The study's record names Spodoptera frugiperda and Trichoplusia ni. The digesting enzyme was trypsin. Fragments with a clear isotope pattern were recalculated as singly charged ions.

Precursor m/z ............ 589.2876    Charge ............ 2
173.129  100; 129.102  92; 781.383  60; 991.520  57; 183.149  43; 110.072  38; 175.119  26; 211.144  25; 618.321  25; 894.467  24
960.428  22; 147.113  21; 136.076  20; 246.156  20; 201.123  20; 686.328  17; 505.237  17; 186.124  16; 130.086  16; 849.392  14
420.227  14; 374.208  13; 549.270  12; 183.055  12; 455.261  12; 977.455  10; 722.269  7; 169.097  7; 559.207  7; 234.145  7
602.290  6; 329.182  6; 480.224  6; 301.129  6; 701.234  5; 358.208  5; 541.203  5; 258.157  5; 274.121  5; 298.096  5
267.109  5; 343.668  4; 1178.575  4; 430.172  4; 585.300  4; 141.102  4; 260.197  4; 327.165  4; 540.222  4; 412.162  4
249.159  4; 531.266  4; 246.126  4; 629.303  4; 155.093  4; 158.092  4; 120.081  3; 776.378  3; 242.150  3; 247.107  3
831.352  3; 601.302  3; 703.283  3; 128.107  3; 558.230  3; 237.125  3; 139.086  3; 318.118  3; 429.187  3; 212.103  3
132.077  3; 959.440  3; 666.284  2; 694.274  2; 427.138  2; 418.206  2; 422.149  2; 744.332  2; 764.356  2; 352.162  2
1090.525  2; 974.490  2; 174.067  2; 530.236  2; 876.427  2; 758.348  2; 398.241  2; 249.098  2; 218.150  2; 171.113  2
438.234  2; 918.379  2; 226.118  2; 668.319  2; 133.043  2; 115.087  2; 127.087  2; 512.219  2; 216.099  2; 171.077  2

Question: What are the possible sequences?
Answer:
1. SLQYHEC(cam)LK [confident]

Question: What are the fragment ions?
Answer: {"imm(H)": 110.072, "y1-H2O+": 129.102, "y1-NH3+": 130.086, "imm(C(cam))": 133.043, "imm(Y)": 136.076, "y1+": 147.113, "a2+": 173.129, "b2+": 201.123, "y2+": 260.197, "b3+": 329.182, "y5++": 343.668, "internal-YHE-H2O": 412.162, "y3+": 420.227, "internal-HEC(cam)": 427.138, "internal-QYH": 429.187, "internal-YHE": 430.172, "y7-H2O++": 480.224, "internal-HEC(cam)L": 540.222, "y4+": 549.270, "internal-QYHE": 558.230, "b5+": 629.303, "y5-H2O+": 668.319, "y5+": 686.328, "b6+": 758.348, "y6+": 849.392, "b7+": 918.379, "y7-H2O+": 959.440, "y7-NH3+": 960.428, "y7+": 977.455, "y8+": 1090.525}

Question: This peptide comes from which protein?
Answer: Signal transducer and activator of transcription (LOC126910632, A0A9R0E0D9, Spodoptera frugiperda), residues 164 to 172 (not unique: other genes encoding it, 4).

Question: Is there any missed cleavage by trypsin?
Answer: Missed cleavages: none.

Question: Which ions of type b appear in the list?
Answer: b2, b3, b5, b6 and b7.